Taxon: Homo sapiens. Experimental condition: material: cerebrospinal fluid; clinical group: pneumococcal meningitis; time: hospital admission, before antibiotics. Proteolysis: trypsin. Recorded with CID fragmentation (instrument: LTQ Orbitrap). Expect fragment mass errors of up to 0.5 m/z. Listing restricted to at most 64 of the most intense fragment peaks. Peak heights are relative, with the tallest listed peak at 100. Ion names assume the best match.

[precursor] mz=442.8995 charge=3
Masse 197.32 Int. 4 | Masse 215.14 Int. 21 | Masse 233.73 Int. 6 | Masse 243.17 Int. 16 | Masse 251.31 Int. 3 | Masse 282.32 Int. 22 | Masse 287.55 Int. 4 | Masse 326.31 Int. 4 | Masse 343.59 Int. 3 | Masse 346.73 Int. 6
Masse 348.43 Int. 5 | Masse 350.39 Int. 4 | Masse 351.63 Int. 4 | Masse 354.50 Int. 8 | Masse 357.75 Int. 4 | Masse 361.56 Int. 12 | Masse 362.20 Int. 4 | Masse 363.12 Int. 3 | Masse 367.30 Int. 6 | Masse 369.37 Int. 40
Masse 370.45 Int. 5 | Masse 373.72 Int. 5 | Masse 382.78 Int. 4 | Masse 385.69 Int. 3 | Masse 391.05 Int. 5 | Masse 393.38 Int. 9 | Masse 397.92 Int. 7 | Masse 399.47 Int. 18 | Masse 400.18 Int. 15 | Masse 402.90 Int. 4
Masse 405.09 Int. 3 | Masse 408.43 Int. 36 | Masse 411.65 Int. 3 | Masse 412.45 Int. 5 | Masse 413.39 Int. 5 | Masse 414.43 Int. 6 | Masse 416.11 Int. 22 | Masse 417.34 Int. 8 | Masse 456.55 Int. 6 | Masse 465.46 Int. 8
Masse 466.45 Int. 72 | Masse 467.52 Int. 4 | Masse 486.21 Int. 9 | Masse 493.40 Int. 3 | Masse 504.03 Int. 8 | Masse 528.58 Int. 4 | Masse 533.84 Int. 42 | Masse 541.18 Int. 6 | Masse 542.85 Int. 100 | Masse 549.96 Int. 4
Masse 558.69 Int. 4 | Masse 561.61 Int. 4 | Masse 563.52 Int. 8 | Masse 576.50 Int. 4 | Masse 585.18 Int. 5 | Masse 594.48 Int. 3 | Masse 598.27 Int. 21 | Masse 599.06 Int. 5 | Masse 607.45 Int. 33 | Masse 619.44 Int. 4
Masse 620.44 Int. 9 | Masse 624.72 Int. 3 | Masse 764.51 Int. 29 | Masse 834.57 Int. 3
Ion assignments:
b2: 243.17
y5(2+): 282.32
y3: 369.37
y3 isotope: 370.45
b7(2+): 382.78
y4: 466.45
y4 isotope: 467.52
y9(2+): 486.21
b4: 493.40
y10(2+): 542.85
y5: 563.52
y11(2+): 607.45
y6: 620.44
b7: 764.51
y8: 834.57
Match: LELHVDGPPPRP
Confidence: 99%
Modifications: none | Precursor mass error: -24.5 ppm | Bonds covered: 8 of 11 | Measured neutral mass: 1325.677 Da | Peptide ends: one end was not made by the enzyme | Order not shown by the fragments: V5-D6, P10-P12